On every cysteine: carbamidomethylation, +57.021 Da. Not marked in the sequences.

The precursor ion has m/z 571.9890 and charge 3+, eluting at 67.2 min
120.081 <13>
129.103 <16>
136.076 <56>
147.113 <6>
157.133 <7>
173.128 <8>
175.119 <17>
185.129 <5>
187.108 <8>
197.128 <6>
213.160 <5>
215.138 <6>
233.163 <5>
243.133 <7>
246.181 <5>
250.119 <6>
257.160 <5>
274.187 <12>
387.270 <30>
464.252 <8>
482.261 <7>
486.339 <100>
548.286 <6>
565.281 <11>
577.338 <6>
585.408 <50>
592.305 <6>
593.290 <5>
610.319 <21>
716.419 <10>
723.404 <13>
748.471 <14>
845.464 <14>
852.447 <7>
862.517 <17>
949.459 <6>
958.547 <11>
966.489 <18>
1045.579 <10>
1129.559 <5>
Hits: {"[-17.0265]-QLKEQLENYVVLVR": "99%"}
Molecular formula: C78H128N20O23
Theoretical neutral mass: 1712.9461 Da
Mass error: -0.6 ppm
Intensity explained: 76%
Cleavages seen: 10 of 13
Protein: Vitellogenin (PSYICH_LOCUS4159, A0A9P0GA57)
Residues: 1517-1530
Organism: Psylliodes chrysocephalus
Precursor neutral mass: 1712.945 Da
Residues whose order the peaks leave open: Q1-E4
Interpreted peaks: 136.076 -> immonium Y, 175.119 -> y1, 197.128 -> a2, 213.160 -> internal VL, 215.138 -> internal LE-CO, 243.133 -> internal LE, 257.160 -> y2-NH3, 274.187 -> y2, 387.270 -> y3, 464.252 -> b4-H2O, 482.261 -> b4, 486.339 -> y4, 565.281 -> b9++, 585.408 -> y5, 592.305 -> b5-H2O, 593.290 -> b5-NH3, 610.319 -> b5, 723.404 -> b6, 748.471 -> y6, 852.447 -> b7, 862.517 -> y7, 949.459 -> b8-NH3, 966.489 -> b8, 1129.559 -> b9

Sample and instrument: Sample origin: Psylliodes chrysocephalus. The sample: material: whole body, adult females (pool of 4). The protease here was trypsin. The measurements used Q Exactive as the mass spectrometer and HCD for fragmentation.